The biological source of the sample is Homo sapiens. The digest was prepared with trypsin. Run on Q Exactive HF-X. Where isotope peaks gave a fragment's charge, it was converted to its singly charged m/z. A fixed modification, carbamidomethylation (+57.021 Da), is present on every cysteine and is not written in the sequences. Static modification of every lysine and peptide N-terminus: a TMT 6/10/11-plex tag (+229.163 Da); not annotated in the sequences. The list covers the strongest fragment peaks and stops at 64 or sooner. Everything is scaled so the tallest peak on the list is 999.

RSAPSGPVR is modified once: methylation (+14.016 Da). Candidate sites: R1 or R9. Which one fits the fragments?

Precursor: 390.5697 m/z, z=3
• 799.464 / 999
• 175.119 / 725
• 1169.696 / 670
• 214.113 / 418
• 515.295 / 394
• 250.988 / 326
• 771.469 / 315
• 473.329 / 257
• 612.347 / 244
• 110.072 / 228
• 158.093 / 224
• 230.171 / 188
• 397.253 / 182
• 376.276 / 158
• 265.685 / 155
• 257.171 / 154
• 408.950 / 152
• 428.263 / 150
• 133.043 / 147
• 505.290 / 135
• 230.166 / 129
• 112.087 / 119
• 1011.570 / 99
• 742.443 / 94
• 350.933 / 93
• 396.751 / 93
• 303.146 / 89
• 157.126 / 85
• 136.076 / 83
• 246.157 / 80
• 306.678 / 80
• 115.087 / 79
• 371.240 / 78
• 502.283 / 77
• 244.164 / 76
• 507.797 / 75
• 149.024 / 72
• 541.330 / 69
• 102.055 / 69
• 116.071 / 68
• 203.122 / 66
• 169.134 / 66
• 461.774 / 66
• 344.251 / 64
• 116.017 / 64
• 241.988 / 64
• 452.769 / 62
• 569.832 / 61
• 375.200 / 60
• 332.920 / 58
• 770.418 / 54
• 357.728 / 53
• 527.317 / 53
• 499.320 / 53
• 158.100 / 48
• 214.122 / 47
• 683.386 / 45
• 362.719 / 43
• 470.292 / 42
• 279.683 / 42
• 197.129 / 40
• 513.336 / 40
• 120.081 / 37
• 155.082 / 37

The ions y1 at 175.119, y5 at 515.295 and b6 at 799.464 fit R1 and not R9. The modification is assigned to R1: R(me)SAPSGPVR.

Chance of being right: 0.90
Fragment ions: b6 (799.46), y1 (175.12), precursor (1169.70), y5 (515.30), a6 (771.47), y6 (612.35), y1-NH3 (158.09), tag ion (230.17), y4 (428.26), R-NH3 immonium (112.09), b5 (742.44), y6²⁺ (306.68), y3 (371.24), b2²⁺ (244.16), b3-NH3 (541.33), y8 (770.42), y7 (683.39), b5-H2O²⁺ (362.72), b2-NH3 (470.29), b3²⁺ (279.68)